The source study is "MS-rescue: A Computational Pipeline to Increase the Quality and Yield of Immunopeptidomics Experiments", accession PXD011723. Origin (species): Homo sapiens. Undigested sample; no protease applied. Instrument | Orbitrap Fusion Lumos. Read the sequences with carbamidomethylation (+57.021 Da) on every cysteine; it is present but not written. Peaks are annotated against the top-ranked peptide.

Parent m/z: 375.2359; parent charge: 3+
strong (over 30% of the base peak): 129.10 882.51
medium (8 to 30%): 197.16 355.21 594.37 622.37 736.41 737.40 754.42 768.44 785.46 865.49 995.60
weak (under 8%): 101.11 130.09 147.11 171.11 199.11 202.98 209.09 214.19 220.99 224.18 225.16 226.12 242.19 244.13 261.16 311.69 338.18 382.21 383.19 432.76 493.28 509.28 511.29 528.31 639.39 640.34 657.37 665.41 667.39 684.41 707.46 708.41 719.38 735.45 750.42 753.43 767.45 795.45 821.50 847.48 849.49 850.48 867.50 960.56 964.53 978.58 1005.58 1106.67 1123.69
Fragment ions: 147.11: y_1 +K | 261.16: y_2 +N | 528.31: y_5 +PGL | 684.41: y_6 +R | 785.46: y_7 +T | 882.51: y_8 +P | 995.60: y_9 +L | 242.19: b_2 +KL | 129.10: y_1-H2O | 130.09: y_1-NH3 | 244.13: y_2-NH3 | 511.29: y_5-NH3 | 667.39: y_6-NH3 | 767.45: y_7-H2O | 768.44: y_7-NH3 | 865.49: y_8-NH3 | 432.76: y_8-H2O²⁺ | 978.58: y_9-NH3 | 224.18: b_2-H2O | 225.16: b_2-NH3 | 960.56: b_9-NH3 | 101.11: a_1 | 214.19: a_2 | 1123.69: prec | 171.11: int. GL | 199.11: int. PT | 355.21: int. PTR | 382.21: int. PGLN | 509.28: int. PTRPG | 622.37: int. PTRPGL
Possible peptides: {"KLPTRPGLNK": "firm, 99%"}
Formula: C50H90N16O13
Precursor mass error: -1.3 ppm
Share of listed intensity explained: 68%
Backbone bonds with an ion: 7 of 9
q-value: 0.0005
Protein match: Histone deacetylase complex subunit SAP30 (SAP30, O75446)
Observed mass: 1122.686 Da
Order taken from the database: P6-L8